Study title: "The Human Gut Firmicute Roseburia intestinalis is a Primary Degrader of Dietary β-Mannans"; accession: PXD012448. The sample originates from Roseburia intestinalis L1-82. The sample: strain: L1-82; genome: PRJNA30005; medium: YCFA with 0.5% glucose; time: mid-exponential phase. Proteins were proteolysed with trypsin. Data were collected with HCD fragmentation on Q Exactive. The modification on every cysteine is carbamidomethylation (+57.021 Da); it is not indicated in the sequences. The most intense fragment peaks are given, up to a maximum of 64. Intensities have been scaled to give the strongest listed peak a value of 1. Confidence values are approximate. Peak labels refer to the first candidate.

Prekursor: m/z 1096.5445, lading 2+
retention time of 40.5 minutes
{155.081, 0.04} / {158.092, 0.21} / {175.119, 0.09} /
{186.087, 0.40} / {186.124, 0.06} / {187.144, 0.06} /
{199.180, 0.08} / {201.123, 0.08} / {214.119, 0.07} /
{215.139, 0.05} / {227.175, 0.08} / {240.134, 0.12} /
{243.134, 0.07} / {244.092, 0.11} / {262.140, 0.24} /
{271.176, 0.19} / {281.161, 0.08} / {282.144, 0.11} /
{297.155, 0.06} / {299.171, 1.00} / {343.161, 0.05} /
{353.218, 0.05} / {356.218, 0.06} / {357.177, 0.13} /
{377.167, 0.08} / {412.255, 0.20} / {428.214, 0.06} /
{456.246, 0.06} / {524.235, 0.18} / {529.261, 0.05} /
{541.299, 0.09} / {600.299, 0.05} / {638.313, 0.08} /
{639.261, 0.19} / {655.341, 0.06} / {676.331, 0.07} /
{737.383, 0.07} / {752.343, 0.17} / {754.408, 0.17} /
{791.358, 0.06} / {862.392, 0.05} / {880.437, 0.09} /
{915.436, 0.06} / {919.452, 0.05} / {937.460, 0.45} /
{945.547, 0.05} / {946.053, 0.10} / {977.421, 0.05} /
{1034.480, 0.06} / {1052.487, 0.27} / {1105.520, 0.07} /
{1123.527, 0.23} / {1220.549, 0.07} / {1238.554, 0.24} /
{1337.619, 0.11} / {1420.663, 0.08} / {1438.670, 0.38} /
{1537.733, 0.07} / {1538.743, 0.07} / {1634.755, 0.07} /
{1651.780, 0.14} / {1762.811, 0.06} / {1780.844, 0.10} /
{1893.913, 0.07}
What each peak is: 262.140 [y(2) +DK] | 377.167 [y(3) +D] | 524.235 [y(4) +F] | 639.261 [y(5) +D] | 752.343 [y(6) +I] | 880.437 [y(7) +K] | 937.460 [y(8) +G] | 1052.487 [y(9) +N[Deamidated]] | 1123.527 [y(10) +A] | 1238.554 [y(11) +D] | 1337.619 [y(12) +V] | 1438.670 [y(13) +T] | 1537.733 [y(14) +V] | 1651.780 [y(15) +N] | 1893.913 [y(17) +LE] | 186.087 [b(2) +NA] | 299.171 [b(3) +L] | 412.255 [b(4) +L] | 541.299 [b(5) +E] | 655.341 [b(6) +N] | 754.408 [b(7) +V] | 919.452 [y(8)-H2O] | 1034.480 [y(9)-H2O] | 1105.520 [y(10)-H2O] | 1220.549 [y(11)-H2O] | 1420.663 [y(13)-H2O] | 1634.755 [y(15)-NH3] | 1762.811 [y(16)-H2O] | 281.161 [b(3)-H2O] | 282.144 [b(3)-NH3] | 638.313 [b(6)-NH3] | 737.383 [b(7)-NH3] | 158.092 [a(2)] | 271.176 [a(3)] | 186.124 [internal GK] | 199.180 [internal LL-CO] | 201.123 [internal VT] | 214.119 [internal NV] | 215.139 [internal LE-CO] | 227.175 [internal LL] | 243.134 [internal LE] | 244.092 [internal EN] | 343.161 [internal ENV] | 356.218 [internal LLE] | 357.177 [internal LEN] | 456.246 [internal LENV] | 1538.743 [y(14) iso1]
Sequences that fit: {"NALLENVTVDAN[Deamidated]GKIDFDDK": "99%"}
Molecular formula: C94H150N24O36
Theoretical neutral mass: 2191.0645 Da
Precursor error: +4.6 ppm
Intensity explained: 86%
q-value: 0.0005
Stretches of unproven order: N1-A2, D19-K20